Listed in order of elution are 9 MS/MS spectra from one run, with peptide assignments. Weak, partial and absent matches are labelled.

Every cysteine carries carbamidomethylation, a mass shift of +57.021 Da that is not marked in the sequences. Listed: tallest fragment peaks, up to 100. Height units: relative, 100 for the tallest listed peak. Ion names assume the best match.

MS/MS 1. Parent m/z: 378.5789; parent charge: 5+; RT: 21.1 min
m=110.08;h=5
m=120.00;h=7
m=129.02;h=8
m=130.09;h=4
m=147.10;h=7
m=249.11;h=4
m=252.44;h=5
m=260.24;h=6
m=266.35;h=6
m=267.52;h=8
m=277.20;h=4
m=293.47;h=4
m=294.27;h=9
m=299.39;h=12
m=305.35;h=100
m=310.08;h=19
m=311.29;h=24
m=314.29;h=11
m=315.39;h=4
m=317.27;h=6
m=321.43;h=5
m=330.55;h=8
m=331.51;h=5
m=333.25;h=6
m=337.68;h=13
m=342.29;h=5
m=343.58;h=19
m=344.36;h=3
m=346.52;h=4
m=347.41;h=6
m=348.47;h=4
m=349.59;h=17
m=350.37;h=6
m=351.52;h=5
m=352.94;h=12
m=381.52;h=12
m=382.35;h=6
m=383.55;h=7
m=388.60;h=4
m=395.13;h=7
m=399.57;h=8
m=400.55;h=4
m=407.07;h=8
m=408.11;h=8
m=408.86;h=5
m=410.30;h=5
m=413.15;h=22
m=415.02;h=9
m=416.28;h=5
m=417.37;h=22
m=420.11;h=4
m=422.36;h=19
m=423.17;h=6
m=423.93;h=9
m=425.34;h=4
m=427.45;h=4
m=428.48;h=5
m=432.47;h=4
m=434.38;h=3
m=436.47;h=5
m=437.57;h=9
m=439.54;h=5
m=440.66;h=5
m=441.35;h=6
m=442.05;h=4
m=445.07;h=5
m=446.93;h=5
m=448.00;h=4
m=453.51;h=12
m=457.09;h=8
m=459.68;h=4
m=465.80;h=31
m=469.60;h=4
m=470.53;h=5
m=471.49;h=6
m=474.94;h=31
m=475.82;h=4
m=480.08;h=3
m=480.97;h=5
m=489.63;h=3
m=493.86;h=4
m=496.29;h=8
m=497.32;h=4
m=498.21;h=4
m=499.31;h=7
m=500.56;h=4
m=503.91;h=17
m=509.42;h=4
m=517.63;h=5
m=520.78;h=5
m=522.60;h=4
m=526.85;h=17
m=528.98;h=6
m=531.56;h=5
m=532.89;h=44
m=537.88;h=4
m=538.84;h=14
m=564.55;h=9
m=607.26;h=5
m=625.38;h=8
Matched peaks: no assignments
Likeliest peptide: no confident match

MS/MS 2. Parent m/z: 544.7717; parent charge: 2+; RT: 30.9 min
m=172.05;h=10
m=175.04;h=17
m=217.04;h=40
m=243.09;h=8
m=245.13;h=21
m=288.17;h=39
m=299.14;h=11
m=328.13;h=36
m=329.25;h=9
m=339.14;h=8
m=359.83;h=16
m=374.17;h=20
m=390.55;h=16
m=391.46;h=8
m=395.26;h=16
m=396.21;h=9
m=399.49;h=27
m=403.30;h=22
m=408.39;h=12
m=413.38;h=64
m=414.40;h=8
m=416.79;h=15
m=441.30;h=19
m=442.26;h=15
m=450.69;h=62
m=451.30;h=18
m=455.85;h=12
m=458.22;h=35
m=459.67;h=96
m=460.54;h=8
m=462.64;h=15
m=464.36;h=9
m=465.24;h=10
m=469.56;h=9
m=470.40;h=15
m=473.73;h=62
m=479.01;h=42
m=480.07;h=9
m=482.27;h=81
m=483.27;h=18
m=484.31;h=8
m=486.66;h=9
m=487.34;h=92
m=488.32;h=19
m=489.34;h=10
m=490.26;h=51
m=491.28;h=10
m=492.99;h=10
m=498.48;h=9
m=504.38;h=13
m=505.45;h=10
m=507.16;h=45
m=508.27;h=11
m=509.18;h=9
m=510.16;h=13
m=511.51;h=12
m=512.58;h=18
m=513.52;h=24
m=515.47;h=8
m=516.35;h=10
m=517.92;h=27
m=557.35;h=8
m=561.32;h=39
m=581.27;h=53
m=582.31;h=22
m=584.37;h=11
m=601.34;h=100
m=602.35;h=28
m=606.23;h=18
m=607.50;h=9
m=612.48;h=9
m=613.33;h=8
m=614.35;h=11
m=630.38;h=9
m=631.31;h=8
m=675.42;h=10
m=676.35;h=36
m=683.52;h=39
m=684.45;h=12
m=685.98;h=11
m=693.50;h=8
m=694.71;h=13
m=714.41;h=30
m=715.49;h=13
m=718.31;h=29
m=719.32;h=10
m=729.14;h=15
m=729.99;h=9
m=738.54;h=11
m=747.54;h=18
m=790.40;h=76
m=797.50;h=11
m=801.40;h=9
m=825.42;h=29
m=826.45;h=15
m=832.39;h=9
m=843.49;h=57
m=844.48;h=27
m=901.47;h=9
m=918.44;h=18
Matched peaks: 459.67 -> y8^2, 790.40 -> y7, 413.38 -> b4, 581.27 -> b6-H2O, 490.26 -> y4, 288.17 -> y2, 561.32 -> y5, 676.35 -> y6, 403.30 -> y3, 918.44 -> y8, 395.26 -> b4-H2O, 299.14 -> b3, 491.28 -> y4 M+1, 801.40 -> b8, 901.47 -> y8-NH3, 414.40 -> b4 M+1
Likeliest peptide: GLQNS[+27.9949]ASDLR
Chance of being right: 0.90

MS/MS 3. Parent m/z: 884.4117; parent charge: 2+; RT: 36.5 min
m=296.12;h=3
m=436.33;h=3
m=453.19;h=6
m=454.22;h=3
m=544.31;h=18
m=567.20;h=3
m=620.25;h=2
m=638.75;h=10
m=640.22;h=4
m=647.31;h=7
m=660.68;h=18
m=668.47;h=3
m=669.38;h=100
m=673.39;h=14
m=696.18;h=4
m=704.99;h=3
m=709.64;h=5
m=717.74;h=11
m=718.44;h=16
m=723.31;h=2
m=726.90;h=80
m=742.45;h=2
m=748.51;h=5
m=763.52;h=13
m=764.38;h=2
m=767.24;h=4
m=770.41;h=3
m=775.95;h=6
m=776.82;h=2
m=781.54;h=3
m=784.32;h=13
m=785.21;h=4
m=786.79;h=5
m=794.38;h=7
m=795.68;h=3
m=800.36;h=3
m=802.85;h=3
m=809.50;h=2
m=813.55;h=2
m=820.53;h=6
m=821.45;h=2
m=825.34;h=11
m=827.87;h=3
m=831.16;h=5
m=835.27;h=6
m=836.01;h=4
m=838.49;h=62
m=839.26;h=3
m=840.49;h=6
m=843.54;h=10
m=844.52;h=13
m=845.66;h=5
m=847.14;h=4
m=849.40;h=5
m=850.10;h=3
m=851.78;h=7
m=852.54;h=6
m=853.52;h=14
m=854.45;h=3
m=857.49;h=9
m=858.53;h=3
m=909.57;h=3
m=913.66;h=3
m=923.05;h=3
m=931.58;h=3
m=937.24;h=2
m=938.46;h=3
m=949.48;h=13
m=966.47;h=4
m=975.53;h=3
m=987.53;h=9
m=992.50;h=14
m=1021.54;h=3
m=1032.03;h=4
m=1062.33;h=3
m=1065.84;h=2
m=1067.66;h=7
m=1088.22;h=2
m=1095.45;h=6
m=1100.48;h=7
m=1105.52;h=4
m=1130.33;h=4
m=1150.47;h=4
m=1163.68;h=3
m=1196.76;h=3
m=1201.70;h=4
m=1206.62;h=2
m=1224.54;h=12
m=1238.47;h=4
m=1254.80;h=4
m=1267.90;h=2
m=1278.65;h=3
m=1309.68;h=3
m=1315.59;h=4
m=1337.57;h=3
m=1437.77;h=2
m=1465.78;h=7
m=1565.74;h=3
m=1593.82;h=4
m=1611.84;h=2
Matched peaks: 838.49 -> b8, 544.31 -> y4, 673.39 -> y5, 949.48 -> b9-NH3, 784.32 -> y13^2 or y6-H2O, 1224.54 -> b11, 987.53 -> y8, 1465.78 -> b13, 1095.45 -> b10, 453.19 -> b4, 966.47 -> b9, 1201.70 -> y10, 1593.82 -> b14, 640.22 -> a6, 827.87 -> y14^2, 567.20 -> b5, 938.46 -> a9, 1565.74 -> a14, 1337.57 -> b12, 1206.62 -> b11-H2O
Likeliest peptide: LSDDNTIGQEEIQQR, carrying a sodium ion in place of a proton (+21.982 Da) at an undetermined site
Chance of being right: 0.90

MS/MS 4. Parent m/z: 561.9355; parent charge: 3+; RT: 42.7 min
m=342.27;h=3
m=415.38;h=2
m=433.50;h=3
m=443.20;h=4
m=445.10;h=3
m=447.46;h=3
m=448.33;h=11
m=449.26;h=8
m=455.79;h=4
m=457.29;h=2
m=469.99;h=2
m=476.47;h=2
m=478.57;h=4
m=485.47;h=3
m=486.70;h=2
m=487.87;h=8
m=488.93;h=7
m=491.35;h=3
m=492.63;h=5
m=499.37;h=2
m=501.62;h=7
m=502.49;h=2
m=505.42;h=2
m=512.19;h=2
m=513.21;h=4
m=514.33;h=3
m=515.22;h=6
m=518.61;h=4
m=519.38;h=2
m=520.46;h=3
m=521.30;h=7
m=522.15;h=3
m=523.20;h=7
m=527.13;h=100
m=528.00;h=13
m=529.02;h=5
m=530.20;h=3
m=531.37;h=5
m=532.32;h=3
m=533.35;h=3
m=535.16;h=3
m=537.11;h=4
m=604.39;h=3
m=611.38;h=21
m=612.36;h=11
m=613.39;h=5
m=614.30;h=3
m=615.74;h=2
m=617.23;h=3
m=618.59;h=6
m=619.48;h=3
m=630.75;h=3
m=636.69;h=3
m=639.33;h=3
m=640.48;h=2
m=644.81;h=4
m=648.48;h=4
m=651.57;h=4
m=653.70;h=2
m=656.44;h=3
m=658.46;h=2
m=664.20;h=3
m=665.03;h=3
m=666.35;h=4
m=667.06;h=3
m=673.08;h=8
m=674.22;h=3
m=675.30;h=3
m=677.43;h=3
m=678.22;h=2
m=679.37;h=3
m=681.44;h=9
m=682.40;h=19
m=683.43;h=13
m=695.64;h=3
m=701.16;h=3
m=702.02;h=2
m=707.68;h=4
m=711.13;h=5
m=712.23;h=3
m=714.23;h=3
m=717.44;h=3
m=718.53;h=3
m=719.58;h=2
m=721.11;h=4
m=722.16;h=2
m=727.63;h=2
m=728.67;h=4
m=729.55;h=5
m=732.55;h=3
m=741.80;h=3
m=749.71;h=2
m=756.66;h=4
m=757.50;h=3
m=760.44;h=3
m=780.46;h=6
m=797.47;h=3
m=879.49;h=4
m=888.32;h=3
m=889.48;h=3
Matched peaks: 527.13 -> y8-H2O^2, 611.38 -> y4, 682.40 -> y5, 448.33 -> y3, 612.36 -> y4 M+1
Likeliest peptide: GN[+0.9840]ALKEDCIAYICR
Chance of being right: 0.90

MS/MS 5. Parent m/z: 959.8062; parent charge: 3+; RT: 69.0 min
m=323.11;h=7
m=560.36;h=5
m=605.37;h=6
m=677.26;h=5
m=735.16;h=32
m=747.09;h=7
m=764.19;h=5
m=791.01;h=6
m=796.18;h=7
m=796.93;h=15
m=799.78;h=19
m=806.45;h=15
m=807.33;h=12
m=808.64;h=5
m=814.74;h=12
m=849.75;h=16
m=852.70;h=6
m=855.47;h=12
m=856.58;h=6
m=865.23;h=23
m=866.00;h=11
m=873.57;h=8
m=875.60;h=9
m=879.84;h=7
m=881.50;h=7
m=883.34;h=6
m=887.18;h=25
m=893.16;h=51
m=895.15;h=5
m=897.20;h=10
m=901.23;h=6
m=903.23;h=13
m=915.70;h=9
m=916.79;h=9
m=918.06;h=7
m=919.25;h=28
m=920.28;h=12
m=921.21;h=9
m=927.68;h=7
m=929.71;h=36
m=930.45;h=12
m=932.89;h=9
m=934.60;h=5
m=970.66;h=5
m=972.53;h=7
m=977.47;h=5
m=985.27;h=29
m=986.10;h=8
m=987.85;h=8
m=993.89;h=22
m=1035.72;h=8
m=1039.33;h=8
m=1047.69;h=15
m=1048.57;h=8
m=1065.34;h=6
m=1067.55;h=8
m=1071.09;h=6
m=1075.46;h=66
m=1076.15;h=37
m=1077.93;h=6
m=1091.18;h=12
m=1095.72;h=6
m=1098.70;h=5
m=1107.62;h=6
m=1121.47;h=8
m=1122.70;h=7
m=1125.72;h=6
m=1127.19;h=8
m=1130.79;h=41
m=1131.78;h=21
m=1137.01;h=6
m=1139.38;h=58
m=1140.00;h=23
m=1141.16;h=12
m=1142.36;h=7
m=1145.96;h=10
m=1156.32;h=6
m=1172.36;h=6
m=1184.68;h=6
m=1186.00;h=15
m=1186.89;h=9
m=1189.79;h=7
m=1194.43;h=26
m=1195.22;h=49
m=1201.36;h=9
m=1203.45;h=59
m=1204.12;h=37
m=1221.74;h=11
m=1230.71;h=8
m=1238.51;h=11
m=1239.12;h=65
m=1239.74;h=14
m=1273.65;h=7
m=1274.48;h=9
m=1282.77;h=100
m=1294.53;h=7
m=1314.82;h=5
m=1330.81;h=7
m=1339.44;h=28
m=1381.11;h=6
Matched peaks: 1282.77 -> y22^2, 1075.46 -> y18^2, 1239.12 -> y21^2, 1203.45 -> y20^2, 1139.38 -> y19^2, 893.16 -> y23^3, 929.71 -> y16^2, 735.16 -> y13^2, 1339.44 -> y23^2, 993.89 -> y17^2, 799.78 -> y14^2, 1047.69 -> y9, 806.45 -> y7, 1186.00 -> b21^2, 1048.57 -> y9 M+1, 873.57 -> b8-H2O, 1137.01 -> b20^2, 605.37 -> y5, 1184.68 -> y10
Likeliest peptide: SLLSAQQYQEMEGN[+0.9840]LHQLSNPLGYR
Chance of being right: 0.55
Runners-up: SLLSAQQYQEMEGNLHQLSN[+0.9840]PLGYR (confidence 0.15); SLLSAQQYQEMEGNLHQ[+0.9840]LSNPLGYR (confidence 0.10); SLLSAQQYQ[+0.9840]EMEGNLHQLSNPLGYR (confidence 0.05)
Localization is not certain.

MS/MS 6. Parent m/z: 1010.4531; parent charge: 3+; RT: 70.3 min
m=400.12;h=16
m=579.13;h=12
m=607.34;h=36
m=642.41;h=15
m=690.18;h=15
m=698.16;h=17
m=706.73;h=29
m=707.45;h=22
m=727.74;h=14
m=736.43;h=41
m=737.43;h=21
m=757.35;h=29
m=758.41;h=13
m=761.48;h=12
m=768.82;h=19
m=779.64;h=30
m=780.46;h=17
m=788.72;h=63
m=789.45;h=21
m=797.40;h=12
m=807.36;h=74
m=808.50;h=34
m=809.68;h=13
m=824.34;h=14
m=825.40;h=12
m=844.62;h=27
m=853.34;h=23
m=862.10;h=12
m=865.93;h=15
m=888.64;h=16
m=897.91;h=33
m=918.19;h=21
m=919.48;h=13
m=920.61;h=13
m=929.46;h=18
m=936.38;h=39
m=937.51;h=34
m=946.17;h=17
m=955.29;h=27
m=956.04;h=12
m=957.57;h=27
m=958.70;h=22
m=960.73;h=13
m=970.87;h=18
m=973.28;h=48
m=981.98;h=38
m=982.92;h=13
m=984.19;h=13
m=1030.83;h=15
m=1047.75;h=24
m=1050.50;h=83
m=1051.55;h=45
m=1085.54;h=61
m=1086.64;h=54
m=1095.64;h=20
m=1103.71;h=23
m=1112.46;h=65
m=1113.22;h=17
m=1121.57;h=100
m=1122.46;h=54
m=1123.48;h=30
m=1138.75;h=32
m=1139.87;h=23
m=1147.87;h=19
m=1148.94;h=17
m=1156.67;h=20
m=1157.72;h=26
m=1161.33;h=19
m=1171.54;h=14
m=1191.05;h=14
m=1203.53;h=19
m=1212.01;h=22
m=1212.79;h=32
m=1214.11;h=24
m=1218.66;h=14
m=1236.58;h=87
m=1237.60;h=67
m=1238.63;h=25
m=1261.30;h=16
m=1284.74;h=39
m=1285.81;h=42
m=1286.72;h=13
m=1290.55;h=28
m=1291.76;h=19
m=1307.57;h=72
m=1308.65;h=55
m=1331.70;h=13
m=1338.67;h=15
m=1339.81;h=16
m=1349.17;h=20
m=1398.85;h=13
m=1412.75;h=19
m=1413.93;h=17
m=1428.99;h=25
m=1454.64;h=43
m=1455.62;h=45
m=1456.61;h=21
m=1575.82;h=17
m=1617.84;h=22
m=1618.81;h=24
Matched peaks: 1121.57 -> y9, 1236.58 -> y10, 1050.50 -> y8, 807.36 -> y6, 1307.57 -> y11, 1237.60 -> y10 M+1, 1112.46 -> b19^2, 788.72 -> b13^2, 1085.54 -> b9, 1308.65 -> y11 M+1, 1122.46 -> y9 M+1, 973.28 -> y16^2, 1455.62 -> y12 M+1, 1051.55 -> y8 M+1, 1454.64 -> y12, 736.43 -> y5, 936.38 -> y7, 1284.74 -> b11, 607.34 -> y4, 808.50 -> y6 M+1, 897.91 -> b15^2, 757.35 -> b6, 1290.55 -> y11-NH3, 957.57 -> b8, 955.29 -> b16^2, 1618.81 -> y13 M+1, 1047.75 -> b18^2, 1617.84 -> y13, 1212.01 -> b21^2, 737.43 -> y5 M+1, 1156.67 -> b10, 1412.75 -> b12, 1147.87 -> b20^2, 946.17 -> b16-H2O^2, 1413.93 -> b12 M+1, 1575.82 -> b13, 888.64 -> b15-H2O^2, 642.41 -> b5, 758.41 -> b6 M+1, 579.13 -> b10^2, 862.10 -> b14^2
Likeliest peptide: RQDLEDSLQAQQYFADANEAES[+27.9949]WMR
Chance of being right: 0.85
Runners-up: anything else (confidence 0.15)

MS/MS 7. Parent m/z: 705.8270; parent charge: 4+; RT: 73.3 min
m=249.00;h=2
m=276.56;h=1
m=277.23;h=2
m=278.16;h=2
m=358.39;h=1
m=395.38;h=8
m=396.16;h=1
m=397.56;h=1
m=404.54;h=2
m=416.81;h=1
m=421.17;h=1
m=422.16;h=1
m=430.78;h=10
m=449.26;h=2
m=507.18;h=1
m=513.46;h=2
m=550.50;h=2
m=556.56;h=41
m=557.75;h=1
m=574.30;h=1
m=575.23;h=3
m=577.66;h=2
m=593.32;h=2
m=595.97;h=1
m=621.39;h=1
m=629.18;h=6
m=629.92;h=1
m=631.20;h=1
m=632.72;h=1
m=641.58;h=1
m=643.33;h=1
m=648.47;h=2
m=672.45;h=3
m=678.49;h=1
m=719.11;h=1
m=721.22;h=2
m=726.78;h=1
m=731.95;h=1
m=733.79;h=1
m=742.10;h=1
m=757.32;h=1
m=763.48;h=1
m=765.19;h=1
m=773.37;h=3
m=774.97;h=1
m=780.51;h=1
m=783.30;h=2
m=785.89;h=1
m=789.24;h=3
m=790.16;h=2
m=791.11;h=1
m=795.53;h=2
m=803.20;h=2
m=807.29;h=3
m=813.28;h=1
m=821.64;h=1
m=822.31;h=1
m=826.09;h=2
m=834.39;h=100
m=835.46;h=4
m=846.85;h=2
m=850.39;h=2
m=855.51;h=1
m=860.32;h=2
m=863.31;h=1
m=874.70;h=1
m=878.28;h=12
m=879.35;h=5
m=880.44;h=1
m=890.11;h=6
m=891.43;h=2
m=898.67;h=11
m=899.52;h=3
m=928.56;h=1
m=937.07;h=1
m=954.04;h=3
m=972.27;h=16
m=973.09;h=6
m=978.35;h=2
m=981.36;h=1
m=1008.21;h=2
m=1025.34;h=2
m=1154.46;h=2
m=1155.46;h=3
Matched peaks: no assignments
Likeliest peptide: none found

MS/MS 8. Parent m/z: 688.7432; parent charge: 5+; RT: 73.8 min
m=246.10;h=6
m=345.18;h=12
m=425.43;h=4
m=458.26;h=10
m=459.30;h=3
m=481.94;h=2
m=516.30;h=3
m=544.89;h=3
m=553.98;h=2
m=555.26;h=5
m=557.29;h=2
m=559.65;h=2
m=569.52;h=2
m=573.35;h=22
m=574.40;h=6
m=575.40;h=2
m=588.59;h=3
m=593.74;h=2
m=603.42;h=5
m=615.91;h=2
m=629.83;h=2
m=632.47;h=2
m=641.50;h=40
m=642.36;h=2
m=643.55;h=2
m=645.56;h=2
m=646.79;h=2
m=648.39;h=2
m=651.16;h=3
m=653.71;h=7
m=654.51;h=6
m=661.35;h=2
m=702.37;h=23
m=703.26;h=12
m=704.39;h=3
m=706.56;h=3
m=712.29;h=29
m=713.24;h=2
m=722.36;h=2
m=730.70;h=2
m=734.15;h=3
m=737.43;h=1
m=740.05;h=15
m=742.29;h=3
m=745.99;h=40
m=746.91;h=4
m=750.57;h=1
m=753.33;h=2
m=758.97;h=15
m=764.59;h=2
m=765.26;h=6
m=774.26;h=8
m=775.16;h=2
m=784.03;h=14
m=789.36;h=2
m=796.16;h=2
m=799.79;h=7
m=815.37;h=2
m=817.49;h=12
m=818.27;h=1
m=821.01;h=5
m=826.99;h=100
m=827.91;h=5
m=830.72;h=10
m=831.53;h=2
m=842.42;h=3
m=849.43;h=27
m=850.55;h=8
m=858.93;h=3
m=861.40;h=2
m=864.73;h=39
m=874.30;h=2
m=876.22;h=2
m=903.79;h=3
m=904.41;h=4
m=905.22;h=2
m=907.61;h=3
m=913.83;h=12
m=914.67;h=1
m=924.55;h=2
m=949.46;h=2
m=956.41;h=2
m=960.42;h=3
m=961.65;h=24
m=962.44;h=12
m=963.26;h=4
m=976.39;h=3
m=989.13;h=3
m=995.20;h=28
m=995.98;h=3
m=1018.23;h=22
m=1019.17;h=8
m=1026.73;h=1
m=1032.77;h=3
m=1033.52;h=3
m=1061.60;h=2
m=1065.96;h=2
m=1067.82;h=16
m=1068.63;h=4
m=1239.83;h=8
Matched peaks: 826.99 -> b22^3, 745.99 -> b19^3, 641.50 -> b16^3, 864.73 -> b23^3, 712.29 -> b18^3, 995.20 -> y18-H2O^2 or b26^3, 849.43 -> y7, 961.65 -> b16^2, 702.37 -> y6, 1018.23 -> b17^2, 573.35 -> y5, 1067.82 -> b18^2, 784.03 -> b21^3, 703.26 -> y6 M+1, 817.49 -> y15^2, 345.18 -> y3, 458.26 -> y4, 830.72 -> b14^2, 1239.83 -> b22^2, 850.55 -> y7 M+1, 246.10 -> y2, 574.40 -> y5 M+1, 555.26 -> y5-H2O, 459.30 -> y4 M+1
Likeliest peptide: [+27.9949]-LHDSISEEGHHYLIFDLVTGGELFEDIVAR
Chance of being right: 0.35
Runners-up: LHDS[+27.9949]ISEEGHHYLIFDLVTGGELFEDIVAR (confidence 0.25); LHDSIS[+27.9949]EEGHHYLIFDLVTGGELFEDIVAR (confidence 0.25); anything else (confidence 0.15)
Localization is not certain.

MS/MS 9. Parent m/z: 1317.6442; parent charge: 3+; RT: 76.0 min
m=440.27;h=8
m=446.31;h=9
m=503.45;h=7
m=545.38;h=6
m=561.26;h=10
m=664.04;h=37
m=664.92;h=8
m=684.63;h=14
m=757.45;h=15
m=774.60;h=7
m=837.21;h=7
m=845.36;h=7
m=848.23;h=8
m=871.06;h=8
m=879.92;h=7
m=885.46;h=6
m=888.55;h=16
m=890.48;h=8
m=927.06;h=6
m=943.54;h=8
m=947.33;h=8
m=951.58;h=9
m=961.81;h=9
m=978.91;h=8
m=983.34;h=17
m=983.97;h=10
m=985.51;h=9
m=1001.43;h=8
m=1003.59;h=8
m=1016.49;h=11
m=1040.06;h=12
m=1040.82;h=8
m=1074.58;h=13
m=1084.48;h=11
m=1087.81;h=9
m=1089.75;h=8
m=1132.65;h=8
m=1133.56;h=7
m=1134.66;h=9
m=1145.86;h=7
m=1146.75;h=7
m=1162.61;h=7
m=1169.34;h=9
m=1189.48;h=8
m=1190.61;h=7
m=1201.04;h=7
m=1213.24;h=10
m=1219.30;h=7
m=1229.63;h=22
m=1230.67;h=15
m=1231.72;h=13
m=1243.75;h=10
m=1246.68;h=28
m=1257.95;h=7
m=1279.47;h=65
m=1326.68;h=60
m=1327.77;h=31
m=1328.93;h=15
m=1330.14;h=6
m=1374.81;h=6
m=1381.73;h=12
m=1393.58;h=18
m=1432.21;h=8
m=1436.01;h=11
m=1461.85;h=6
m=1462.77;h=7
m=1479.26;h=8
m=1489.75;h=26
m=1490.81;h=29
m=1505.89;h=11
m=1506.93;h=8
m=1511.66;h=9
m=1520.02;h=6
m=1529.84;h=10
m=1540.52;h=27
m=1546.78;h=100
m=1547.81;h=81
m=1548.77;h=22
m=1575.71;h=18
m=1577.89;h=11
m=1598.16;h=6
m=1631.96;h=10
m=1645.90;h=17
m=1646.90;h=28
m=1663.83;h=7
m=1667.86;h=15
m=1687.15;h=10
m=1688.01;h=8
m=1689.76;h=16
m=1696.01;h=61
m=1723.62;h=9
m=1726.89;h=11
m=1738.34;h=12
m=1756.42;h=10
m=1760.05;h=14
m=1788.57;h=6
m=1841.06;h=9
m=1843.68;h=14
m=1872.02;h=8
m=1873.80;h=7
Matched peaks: 1546.78 -> y12, 1547.81 -> y12 M+1, 1326.68 -> y10, 664.04 -> y10^2, 1327.77 -> y10 M+1, 1490.81 -> y11 M+1, 1646.90 -> y27^2, 1489.75 -> y11, 1229.63 -> y9, 983.34 -> y24^3 or b17^2, 1645.90 -> y13, 1230.67 -> y9 M+1, 757.45 -> b7, 1074.58 -> y17^2, 1040.06 -> b18^2, 561.26 -> b5, 985.51 -> y7, 1087.81 -> b19-H2O^2, 1003.59 -> b9, 440.27 -> y3, 1132.65 -> y8, 1872.02 -> y15, 1189.48 -> b10, 1190.61 -> b10 M+1, 879.92 -> y14^2, 1133.56 -> y8 M+1
Likeliest peptide: DPYGKPVDMWACGVILYILLVGYPPFWDEDQHR with an M+1 precursor
Chance of being right: 0.70
Runners-up: anything else (confidence 0.30)

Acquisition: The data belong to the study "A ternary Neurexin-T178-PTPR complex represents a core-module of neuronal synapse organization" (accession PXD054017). Species in the dataset: Mus musculus and Rattus norvegicus. Multi-epitope affinity purifications with many antibodies against synaptic proteins, using solubilized mouse brain membranes, were analysed by label-free MS to map trans-synaptic protein networks; IgG and target-knockout APs serve as negative controls. Knockdown of the tetraspanin T178B in cultured neurons tested its role in the Neurexin-T178-PTPR core module. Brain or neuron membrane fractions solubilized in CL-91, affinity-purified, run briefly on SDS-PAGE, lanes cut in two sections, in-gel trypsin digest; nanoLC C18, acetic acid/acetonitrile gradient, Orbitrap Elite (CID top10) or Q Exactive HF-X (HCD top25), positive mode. Recorded for this sample: material: brain membrane fraction; treatment: control IgG affinity purification; method: Orbitrap Elite, CID top10. Protein digestion was performed with trypsin. Ions fragmented via CID. Fragment masses are of low resolution, good to about 0.5 m/z.